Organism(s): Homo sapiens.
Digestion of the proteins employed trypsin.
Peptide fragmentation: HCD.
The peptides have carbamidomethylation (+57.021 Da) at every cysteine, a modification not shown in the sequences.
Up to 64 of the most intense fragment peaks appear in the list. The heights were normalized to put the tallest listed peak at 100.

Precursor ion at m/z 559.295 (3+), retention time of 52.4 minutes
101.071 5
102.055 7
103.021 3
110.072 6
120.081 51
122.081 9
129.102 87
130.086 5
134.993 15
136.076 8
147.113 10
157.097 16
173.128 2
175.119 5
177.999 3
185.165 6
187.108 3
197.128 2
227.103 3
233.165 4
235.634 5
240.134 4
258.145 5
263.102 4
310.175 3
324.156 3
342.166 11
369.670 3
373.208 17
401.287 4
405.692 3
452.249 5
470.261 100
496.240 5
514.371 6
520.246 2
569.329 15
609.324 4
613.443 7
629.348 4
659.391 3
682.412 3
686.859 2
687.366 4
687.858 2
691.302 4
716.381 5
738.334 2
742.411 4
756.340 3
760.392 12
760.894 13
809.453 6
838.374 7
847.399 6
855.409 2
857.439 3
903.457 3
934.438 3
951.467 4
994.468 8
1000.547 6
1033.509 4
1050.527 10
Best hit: GVFDEKGNFLVPPEK
Chance of being right: 99%
Alternatives: none
Modifications: none; Theoretical neutral mass: 1674.8617 Da; Share of listed intensity explained: 68%; Bonds covered: 10 of 14; Protein match: Phytanoyl-CoA dioxygenase domain-containing protein 1 (PHYHD1, Q5SRE7); Location: 84-98; Species: Homo sapiens; Residues whose order the peaks leave open: G1-V2, E5-K6, G7-N8, P13-E14
Assignments: 470.26 (y4+), 129.10 (a2+), 120.08 (immonium F), 373.21 (y3+), 157.10 (b2+), 569.33 (y5+), 760.89 (y13++ 13C), 760.39 (y13++), 147.11 (y1+), 994.47 (b9+), 102.06 (immonium E), 1000.55 (y9+), 847.40 (b8+), 452.25 (y4-H2O+), 235.63 (y4++), 130.09 (y1-NH3+), 258.15 (y2-H2O+), 263.10 (int FD), 629.35 (y11++), 682.41 (y6+), 227.10 (int PE), 187.11 (y3++), 324.16 (int PPE), 197.13 (int VP), 686.86 (y12++)